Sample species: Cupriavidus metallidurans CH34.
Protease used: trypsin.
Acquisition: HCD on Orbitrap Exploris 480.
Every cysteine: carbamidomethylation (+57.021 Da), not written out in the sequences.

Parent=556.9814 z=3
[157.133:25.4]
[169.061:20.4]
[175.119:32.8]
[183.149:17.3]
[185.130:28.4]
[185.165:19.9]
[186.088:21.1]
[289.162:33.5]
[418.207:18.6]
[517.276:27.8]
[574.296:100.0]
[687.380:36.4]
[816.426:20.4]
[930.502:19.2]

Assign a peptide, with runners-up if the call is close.
GQTLQVLLELGVEGGR 99%

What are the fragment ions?
574.296: y6, 687.380: y7, 289.162: y3, 175.119: y1, 517.276: y5, 186.088: b2, 816.426: y8, 169.061: b2-NH3, 418.207: y4

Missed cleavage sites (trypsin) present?
No.

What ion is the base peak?
The peak at m/z 574.296 comes from y6, that is, the last 6 residues (GVEGGR), charge 1+.

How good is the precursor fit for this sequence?
Taking 556.9808 as the calculated m/z, the error equals +1.0 ppm.

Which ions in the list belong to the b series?
b2.